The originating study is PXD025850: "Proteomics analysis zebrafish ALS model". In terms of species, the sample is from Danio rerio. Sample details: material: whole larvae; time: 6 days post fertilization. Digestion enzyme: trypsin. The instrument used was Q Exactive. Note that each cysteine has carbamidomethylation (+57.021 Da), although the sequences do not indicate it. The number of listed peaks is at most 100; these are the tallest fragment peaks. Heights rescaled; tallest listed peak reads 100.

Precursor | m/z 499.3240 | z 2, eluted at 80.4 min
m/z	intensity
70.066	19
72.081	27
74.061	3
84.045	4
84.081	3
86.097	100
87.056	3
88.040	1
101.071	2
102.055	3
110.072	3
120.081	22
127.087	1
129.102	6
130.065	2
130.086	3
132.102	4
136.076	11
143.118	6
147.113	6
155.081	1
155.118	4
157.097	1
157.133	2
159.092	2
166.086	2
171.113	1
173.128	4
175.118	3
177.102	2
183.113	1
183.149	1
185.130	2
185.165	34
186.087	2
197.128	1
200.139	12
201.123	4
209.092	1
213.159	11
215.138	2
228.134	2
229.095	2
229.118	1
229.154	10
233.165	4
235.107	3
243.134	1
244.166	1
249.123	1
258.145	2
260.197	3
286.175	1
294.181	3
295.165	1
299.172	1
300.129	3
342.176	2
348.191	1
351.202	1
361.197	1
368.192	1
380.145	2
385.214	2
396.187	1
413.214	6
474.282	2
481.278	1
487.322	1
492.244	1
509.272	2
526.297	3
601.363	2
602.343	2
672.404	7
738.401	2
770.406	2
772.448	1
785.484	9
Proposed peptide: LVIANNILK
Estimated confidence: high, 99%
Competing matches: none
Modifications: none; Chemical formula: C46H84N12O12; Precursor mass error: +0.3 ppm; Backbone bonds with an ion: 6 of 8; Protein's organism: Danio rerio; Residues the ladder does not order: L1-V2, N6-I7
Matched peaks: 72.081 is Imm-V; 84.081 is Imm-K-NH3; 86.097 is Imm-L/I; 87.056 is Imm-N; 129.102 is y1-H2O+; 130.086 is y1-NH3+; 147.113 is y1+; 157.133 is internal-IA-CO; 185.130 is internal-IA; 185.165 is a2+; 186.087 is internal-AN; 200.139 is internal-NI-CO; 213.159 is b2+; 228.134 is internal-NI; 229.095 is internal-NN; 244.166 is y4++; 260.197 is y2+; 299.172 is internal-IAN; 300.129 is internal-ANN; 342.176 is internal-NNI; 413.214 is internal-IANN; 487.322 is y4+; 601.363 is y5+; 672.404 is y6+; 785.484 is y7+